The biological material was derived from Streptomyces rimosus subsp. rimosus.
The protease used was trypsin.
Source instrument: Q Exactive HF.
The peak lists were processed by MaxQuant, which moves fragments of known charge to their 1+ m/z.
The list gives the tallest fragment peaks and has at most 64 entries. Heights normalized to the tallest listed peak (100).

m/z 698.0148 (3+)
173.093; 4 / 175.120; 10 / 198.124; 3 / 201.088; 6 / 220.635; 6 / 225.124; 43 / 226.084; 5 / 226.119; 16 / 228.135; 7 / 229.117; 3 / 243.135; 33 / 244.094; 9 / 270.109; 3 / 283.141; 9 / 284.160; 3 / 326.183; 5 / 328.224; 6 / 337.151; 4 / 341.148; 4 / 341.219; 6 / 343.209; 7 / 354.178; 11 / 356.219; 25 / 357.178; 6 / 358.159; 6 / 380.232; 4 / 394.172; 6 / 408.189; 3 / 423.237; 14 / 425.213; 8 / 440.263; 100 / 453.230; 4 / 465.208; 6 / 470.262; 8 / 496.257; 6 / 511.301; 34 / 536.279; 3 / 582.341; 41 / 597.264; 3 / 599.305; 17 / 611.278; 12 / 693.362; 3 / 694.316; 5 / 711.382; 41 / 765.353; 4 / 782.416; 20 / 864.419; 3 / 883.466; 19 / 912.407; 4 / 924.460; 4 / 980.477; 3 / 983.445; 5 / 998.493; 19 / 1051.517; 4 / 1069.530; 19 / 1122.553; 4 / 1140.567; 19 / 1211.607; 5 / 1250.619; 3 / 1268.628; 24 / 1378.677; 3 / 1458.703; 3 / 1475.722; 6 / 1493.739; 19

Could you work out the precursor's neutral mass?
2091.023 Da, which is the difference m/z − 1.00728 multiplied by 3.

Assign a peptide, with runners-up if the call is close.
[+42.0106]-SILNEPQGAAADTAEAAPPAR, probability 0.99

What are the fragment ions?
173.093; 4 internal TA / 175.120; 10 y1 / 198.124; 3 internal PQ-CO / 201.088; 6 internal AE / 220.635; 6 y4++ / 225.124; 43 b2-H2O / 226.084; 5 internal NE-H2O / 226.119; 16 internal PQ / 228.135; 7 internal LN / 229.117; 3 ? / 243.135; 33 b2 / 244.094; 9 internal NE / 270.109; 3 ? / 283.141; 9 internal PQG / 284.160; 3 ? / 326.183; 5 y3-NH3 / 328.224; 6 a3 / 337.151; 4 ? / 341.148; 4 internal NEP / 341.219; 6 internal ILN / 343.209; 7 y3 / 354.178; 11 internal PQGA / 356.219; 25 b3 / 357.178; 6 internal LNE / 358.159; 6 ? / 380.232; 4 ? / 394.172; 6 ? / 408.189; 3 ? / 423.237; 14 y4-NH3 / 425.213; 8 internal PQGAA / 440.263; 100 y4 / 453.230; 4 ? / 465.208; 6 ? / 470.262; 8 b4 / 496.257; 6 internal PQGAAA / 511.301; 34 y5 / 536.279; 3 ? / 582.341; 41 y6 / 597.264; 3 ? / 599.305; 17 b5 / 611.278; 12 ? / 693.362; 3 ? / 694.316; 5 ? / 711.382; 41 y7 / 765.353; 4 ? / 782.416; 20 y8 / 864.419; 3 b8-NH3 / 883.466; 19 y9 / 912.407; 4 ? / 924.460; 4 ? / 980.477; 3 y10-H2O / 983.445; 5 ? / 998.493; 19 y10 / 1051.517; 4 y11-H2O / 1069.530; 19 y11 / 1122.553; 4 y12-H2O / 1140.567; 19 y12 / 1211.607; 5 y13 / 1250.619; 3 y14-H2O / 1268.628; 24 y14 / 1378.677; 3 y15-H2O / 1458.703; 3 ? / 1475.722; 6 y16-H2O / 1493.739; 19 y16

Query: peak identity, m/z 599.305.
The peak at m/z 599.305 is the ion b5, which here means the first 5 residues (SILNE), charge 1+.

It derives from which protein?
Cytochrome c oxidase subunit 1 (ctaD4, A0ABY3Z9I6), residues 2 to 22.

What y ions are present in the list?
y1, y3, y4, y5, y6, y7, y8, y9, y10, y11, y12, y13, y14 and y16.